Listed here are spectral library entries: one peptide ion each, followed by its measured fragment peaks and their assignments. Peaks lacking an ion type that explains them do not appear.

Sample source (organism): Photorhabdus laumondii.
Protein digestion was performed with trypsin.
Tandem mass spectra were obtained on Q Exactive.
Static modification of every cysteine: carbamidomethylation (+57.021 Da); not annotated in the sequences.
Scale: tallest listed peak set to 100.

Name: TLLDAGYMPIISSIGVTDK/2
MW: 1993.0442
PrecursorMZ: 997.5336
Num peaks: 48
147.113 3 y1
183.149 3 int. PI-CO
187.145 32 a2
197.129 2 b2-H2O
199.181 3 int. LL-CO
201.123 2 int. IS
211.145 4 int. PI
215.140 37 b2
227.176 2 int. LL
229.119 5 int. LD
244.094 3 int. DAG
262.140 3 y2
292.130 4 int. AGY
300.155 4 int. LDA
324.229 3 int. PII
328.223 5 b3
342.207 4 int. LLD
357.177 3 int. LDAG
363.188 10 y3
407.156 5 int. DAGY
411.263 3 int. PIIS
425.240 3 b4-H2O
443.252 9 b4
462.259 3 y4
496.281 4 b5-H2O
519.279 19 y5
553.300 8 b6-H2O
565.327 3 y11 2+
571.313 5 b6
632.363 7 y6
706.382 4 a7
716.365 9 b7-H2O
719.397 10 y7
734.382 10 b7
806.427 20 y8
847.403 5 b8-H2O
865.423 8 b8
919.512 12 y9
1032.605 3 y10
1111.632 4 y11-H2O
1129.649 100 y11
1242.681 2 y12-H2O
1260.691 36 y12
1423.755 12 y13
1480.776 25 y14
1551.815 10 y15
1666.847 11 y16
1779.932 3 y17
Confidence: confident

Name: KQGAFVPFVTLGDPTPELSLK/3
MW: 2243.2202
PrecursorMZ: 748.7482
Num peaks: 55
171.113 7 int. LG
183.113 5 int. VT-H2O
187.144 16 int. TL-CO
199.108 8 int. PT
201.124 4 int. VT
215.139 11 int. TL
217.134 7 int. PF-CO
227.103 5 int. PE
240.135 2 b2-NH3
243.133 2 int. EL
245.129 13 int. PF
260.197 3 y2
272.162 3 int. TLG
276.134 3 int. GAF
286.140 6 int. LGD
340.187 6 int. PEL
343.708 3 y6 2+
344.197 11 int. FVP
347.231 8 y3
364.708 15 b7 2+
375.202 4 int. GAFV
385.217 4 b4
387.189 7 int. TLGD
404.193 2 int. QGAF
425.201 3 int. PTPE
438.242 5 b8 2+
442.758 12 y8 2+
445.250 7 int. PFVT
460.314 9 y4
487.777 5 b9 2+
529.296 10 b10-H2O 2+
532.289 8 b5
538.300 15 b10 2+
603.363 5 a6
614.335 4 b6-NH3
625.319 3 int. PTPELS
631.357 73 b6
668.401 2 y6-H2O
686.409 48 y6
720.394 3 b14-H2O 2+
728.409 4 b7
787.458 8 y7
847.483 3 a8
866.502 7 y8-H2O
875.478 48 b8
884.509 100 y8
946.558 3 a9
974.548 24 b9
999.537 22 y9
1038.547 4 y10-H2O
1056.558 73 y10
1075.593 22 b10
1169.645 11 y11
1270.691 13 y12
1360.729 6 b13
Confidence: confident

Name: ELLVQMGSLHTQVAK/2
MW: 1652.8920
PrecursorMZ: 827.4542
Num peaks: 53
129.103 9 y1-H2O
130.086 5 y1-NH3
147.113 12 y1
185.165 11 int. LV-CO
200.140 4 y2-H2O
213.160 8 int. LV
215.139 34 a2
218.150 20 y2
225.123 8 b2-H2O
227.176 3 int. LL
243.134 100 b2
260.106 3 int. QM
317.219 9 y3
338.208 26 b3-H2O
341.218 9 int. LVQ
356.218 81 b3
427.294 6 a4
437.276 11 b4-H2O
445.278 6 y4
455.287 17 b4
536.285 5 y10 2+
546.325 16 y5
565.338 4 b5-H2O
591.309 12 y11-H2O 2+
591.803 22 y11-NH3 2+
600.314 11 y11 2+
640.840 2 y12-H2O 2+
649.848 25 y12 2+
665.374 3 y6-H2O
666.358 2 y6-NH3
683.384 21 y6
696.373 3 b6-H2O
697.881 3 y13-NH3 2+
706.390 16 y13 2+
714.386 4 b6
796.469 9 y7
818.448 12 p-H2O 2+
922.512 4 y9-H2O
940.521 65 y9
1071.562 62 y10
1108.577 3 b10
1181.612 12 y11-H2O
1182.597 40 y11-NH3
1199.621 51 y11
1209.635 2 b11
1280.688 2 y12-H2O
1281.670 2 y12-NH3
1298.691 34 y12
1319.671 2 b12-H2O
1337.686 3 b12
1411.775 7 y13
1436.757 4 b13
1507.789 2 b14
Confidence: confident

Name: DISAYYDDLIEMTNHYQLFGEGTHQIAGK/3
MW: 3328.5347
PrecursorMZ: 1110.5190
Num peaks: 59
229.119 91 b2
275.171 16 y3
298.140 80 b3-H2O
316.151 43 b3
322.140 21 int. SAY
369.177 100 b4-H2O
387.188 43 b4
388.256 15 y4
394.125 10 int. YDD
442.160 10 int. YYD
457.225 6 int. DDLI
507.209 8 int. YDDL
516.316 17 y5
522.257 16 a5
532.240 7 b5-H2O
550.251 23 b5
557.188 10 int. YYDD
653.375 15 y6
713.311 8 b6
811.446 28 y8
828.339 9 b7
843.425 11 y15 2+
900.454 8 y16 2+
940.487 9 y9
943.361 7 b8
950.970 15 y17 2+
997.508 41 y10
1016.492 28 y18 2+
1056.449 7 b9
1072.007 13 y19-H2O 2+
1072.509 21 y19-NH3 2+
1081.013 56 y19 2+
1137.555 45 y20 2+
1144.576 36 y11
1185.592 7 y21-NH3 2+
1194.099 23 y21 2+
1194.598 38 y21 2+ 13C
1243.100 8 y22-NH3 2+
1251.618 37 y22 2+
1257.659 20 y12
1300.131 6 y23-H2O 2+
1300.617 18 y23-NH3 2+
1309.133 64 y23 2+
1368.684 10 y13-NH3
1381.656 12 y24-H2O 2+
1382.150 24 y24-NH3 2+
1385.722 16 y13
1390.659 96 y24 2+
1463.682 20 y25-NH3 2+
1472.192 60 y25 2+
1499.207 6 y26-NH3 2+
1507.714 21 y26 2+
1542.720 13 y27-NH3 2+
1548.781 24 y14
1551.229 39 y27 2+
1685.843 12 y15
1900.939 11 y17
2031.983 7 y18
2161.030 9 y19
Confidence: confident

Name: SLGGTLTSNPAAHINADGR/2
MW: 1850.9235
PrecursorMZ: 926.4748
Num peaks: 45
173.129 9 a2
175.120 5 y1
201.123 5 b2
232.141 48 y2
347.167 7 y3
398.204 17 b5-H2O
416.214 10 b5
418.206 7 y4
501.303 5 a6
511.286 12 b6-H2O
529.299 5 b6
532.248 31 y5
568.281 3 y11 2+
611.798 4 y12 2+
612.337 9 b7-H2O
630.346 6 b7
645.332 21 y6
662.324 11 y13 2+
699.367 4 b8-H2O
718.865 10 y14 2+
769.390 7 y15 2+
782.390 40 y7
797.901 6 y16 2+
803.420 8 a9
813.411 8 b9-H2O
817.405 4 y17-H2O 2+
817.903 6 y17-NH3 2+
826.412 24 y17 2+
831.420 6 b9
853.429 22 y8
917.471 41 p-H2O 2+
917.966 51 p-H2O 2+ 13C
924.466 9 y9
1004.490 4 y10-NH3
1021.518 100 y10
1135.562 27 y11
1205.574 4 y12-NH3
1207.609 11 b13
1222.595 40 y12
1320.691 8 b14
1323.643 42 y13
1434.727 5 b15
1436.729 13 y14
1620.802 12 b17
1651.820 4 y17
Confidence: confident